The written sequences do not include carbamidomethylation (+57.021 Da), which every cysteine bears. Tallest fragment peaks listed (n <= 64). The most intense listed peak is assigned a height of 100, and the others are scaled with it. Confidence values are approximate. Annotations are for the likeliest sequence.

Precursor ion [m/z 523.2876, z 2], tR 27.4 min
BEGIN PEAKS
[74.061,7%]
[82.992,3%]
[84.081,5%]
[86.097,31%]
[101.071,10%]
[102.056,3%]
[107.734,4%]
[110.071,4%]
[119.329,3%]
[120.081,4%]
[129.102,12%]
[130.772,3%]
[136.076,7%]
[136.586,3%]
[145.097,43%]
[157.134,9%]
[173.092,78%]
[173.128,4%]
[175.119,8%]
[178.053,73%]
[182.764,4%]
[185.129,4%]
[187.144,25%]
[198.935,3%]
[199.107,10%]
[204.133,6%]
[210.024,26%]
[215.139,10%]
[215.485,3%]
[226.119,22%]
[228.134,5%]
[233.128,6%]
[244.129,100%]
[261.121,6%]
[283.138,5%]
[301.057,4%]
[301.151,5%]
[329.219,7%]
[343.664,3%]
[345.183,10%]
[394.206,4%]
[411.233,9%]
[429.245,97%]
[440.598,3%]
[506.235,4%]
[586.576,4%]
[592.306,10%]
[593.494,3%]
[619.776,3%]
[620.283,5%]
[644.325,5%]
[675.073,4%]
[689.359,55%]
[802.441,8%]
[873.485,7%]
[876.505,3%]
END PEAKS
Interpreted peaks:
mz,ion
204.133,y_2
429.245,y_4
592.306,y_5
689.359,y_6
345.183,y_6++
802.441,y_7
873.485,y_8
173.092,b_2
244.129,b_3
129.102,y_1-H2O
411.233,y_4-H2O
226.119,b_3-H2O
74.061,a_1
145.097,a_2
157.134,internal AL-CO
185.129,internal AL
233.128,internal PY-CO
261.121,internal PY
283.138,internal PQG
84.081,immonium K-NH3
86.097,immonium L/I
101.071,immonium Q
136.076,immonium Y
Proposed peptides:
#1 TAALPYPQGK [0.99]
Mods: none | Monoisotopic mass: 1044.5604 Da | Error: +0.2 ppm | Explained intensity: 68% | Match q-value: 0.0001 | Species: Aspergillus brasiliensis | Precursor neutral mass: 1044.561 Da | Order not shown by the fragments: T1-A2, P7-Q8, G9-K10

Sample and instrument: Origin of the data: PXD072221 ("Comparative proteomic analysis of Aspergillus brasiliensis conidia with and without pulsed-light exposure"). organism=Aspergillus brasiliensis CBS 101740. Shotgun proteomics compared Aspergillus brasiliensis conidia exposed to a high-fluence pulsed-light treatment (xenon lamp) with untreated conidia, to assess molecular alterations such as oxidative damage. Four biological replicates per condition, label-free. Experimental condition: strain: CBS 101740; material: conidia; treatment: untreated control; dose: 0 J/cm2. Protease for the digest: trypsin. Mass spectrometer: Q Exactive HF.